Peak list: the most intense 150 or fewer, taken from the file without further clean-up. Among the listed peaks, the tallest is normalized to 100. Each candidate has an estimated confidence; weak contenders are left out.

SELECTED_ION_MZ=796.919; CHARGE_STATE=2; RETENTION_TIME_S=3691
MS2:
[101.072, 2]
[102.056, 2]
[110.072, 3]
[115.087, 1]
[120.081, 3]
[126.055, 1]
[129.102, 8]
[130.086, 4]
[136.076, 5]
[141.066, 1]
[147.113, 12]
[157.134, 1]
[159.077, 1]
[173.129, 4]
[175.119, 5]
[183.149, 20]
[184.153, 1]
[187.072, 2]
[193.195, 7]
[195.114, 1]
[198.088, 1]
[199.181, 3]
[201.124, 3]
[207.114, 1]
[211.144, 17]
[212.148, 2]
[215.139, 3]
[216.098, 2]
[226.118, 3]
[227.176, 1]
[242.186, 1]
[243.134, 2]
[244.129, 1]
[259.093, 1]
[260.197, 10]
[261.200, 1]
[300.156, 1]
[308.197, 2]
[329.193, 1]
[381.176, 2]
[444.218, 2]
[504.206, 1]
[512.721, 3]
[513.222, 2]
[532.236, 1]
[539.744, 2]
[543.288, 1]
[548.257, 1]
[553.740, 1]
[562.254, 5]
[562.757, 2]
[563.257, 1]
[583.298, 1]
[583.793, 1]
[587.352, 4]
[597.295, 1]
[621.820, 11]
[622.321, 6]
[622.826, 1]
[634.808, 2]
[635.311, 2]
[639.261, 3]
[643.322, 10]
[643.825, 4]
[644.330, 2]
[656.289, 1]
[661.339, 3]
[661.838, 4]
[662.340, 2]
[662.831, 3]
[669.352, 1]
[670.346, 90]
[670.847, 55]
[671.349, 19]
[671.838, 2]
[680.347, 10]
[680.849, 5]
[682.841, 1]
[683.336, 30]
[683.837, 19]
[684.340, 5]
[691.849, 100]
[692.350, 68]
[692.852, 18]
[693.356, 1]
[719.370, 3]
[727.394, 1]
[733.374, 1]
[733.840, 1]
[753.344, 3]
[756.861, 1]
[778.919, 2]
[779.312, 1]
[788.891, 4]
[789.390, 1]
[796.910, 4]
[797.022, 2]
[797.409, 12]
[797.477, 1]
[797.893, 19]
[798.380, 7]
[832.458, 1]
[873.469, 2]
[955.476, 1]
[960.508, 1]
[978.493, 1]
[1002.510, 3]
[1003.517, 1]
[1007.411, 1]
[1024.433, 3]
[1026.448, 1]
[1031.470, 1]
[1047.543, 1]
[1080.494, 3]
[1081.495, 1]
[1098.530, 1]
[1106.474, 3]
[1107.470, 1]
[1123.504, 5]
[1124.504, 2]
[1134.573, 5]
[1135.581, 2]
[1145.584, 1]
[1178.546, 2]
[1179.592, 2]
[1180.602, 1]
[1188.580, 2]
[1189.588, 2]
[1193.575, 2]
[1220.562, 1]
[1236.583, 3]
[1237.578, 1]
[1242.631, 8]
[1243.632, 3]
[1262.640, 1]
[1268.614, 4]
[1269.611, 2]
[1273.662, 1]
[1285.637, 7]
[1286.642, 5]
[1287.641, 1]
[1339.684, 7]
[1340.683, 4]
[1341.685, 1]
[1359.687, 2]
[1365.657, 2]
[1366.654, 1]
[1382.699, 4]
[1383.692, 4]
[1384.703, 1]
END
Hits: {"PLPPGEEERN[Deamidated]NVLK": "medium", "PLPPGEEERNN[Deamidated]VLK": "very low"}
Protein: Zinc finger protein 185 (ZNF185, O15231) | Residues: 14-27 | Species: Homo sapiens | Measured neutral mass: 1591.823 Da
Assigned peaks (top candidate): 102.056 imm(E), 129.102 y1-H2O, 130.086 y1-NH3, 147.113 y1, 159.077 int GE-CO, 183.149 a2, 184.153 a2 iso1, 187.072 int GE, 195.114 int PP, 211.144 b2, 212.148 b2 iso1, 242.186 y2-H2O, 259.093 int EE, 260.197 y2, 261.200 y2 iso1, 308.197 b3, 381.176 int PPGE, 634.808 y11-NH3^2+, 635.311 y11-NH3^2+ iso1, 639.261 int PPGEEE, 643.322 y11^2+, 643.825 y11^2+ iso1, 644.330 y11^2+ iso2, 682.841 y12-H2O^2+, 683.336 y12-NH3^2+, 683.837 y12-NH3^2+ iso1, 684.340 y12-NH3^2+ iso2, 691.849 y12^2+, 692.350 y12^2+ iso1, 692.852 y12^2+ iso2, 693.356 y12^2+ iso3, 1188.580 y10, 1189.588 y10 iso1, 1268.614 y11-NH3, 1269.611 y11-NH3 iso1, 1285.637 y11, 1286.642 y11 iso1, 1287.641 y11 iso2, 1365.657 y12-NH3, 1366.654 y12-NH3 iso1, 1382.699 y12, 1383.692 y12 iso1, 1384.703 y12 iso2

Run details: The specimen is from Homo sapiens. Recorded for this sample: material: saliva; clinical group: healthy; fraction: 8. The sample was digested using trypsin. Dissociation method: HCD.